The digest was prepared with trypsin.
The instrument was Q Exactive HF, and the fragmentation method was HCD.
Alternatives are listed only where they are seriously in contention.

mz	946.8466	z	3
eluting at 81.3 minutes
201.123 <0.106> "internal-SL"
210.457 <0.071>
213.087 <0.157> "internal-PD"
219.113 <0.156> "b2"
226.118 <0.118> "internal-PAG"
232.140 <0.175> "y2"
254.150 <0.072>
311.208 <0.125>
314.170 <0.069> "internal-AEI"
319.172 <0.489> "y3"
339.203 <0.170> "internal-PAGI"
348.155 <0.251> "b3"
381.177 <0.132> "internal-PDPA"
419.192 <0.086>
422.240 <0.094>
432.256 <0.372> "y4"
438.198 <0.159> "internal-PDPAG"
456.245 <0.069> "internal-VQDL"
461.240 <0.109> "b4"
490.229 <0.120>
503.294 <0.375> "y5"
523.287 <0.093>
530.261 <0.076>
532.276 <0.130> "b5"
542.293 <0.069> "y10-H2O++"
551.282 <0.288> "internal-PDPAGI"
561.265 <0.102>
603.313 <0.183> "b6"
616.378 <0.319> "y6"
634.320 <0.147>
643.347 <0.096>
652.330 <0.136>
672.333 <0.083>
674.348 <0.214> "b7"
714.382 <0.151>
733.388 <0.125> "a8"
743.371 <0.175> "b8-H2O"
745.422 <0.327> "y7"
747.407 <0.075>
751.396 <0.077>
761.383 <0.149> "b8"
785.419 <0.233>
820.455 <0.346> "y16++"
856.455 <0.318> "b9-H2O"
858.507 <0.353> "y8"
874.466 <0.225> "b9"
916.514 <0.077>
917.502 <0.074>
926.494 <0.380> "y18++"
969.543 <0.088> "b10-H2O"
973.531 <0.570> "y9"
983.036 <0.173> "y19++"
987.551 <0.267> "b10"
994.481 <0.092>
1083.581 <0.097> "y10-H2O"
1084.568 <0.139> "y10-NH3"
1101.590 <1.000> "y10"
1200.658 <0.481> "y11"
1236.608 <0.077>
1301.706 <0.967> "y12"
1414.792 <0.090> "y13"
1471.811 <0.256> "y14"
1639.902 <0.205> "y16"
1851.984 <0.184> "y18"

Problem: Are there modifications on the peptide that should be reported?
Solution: No modifications to list.

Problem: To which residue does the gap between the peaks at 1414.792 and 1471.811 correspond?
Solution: The residue matching the gap of 57.019 is glycine (G), residue mass 57.021.

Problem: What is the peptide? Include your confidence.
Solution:
  FAEIAAASLLPDPAGITVQDLELALSGR	99%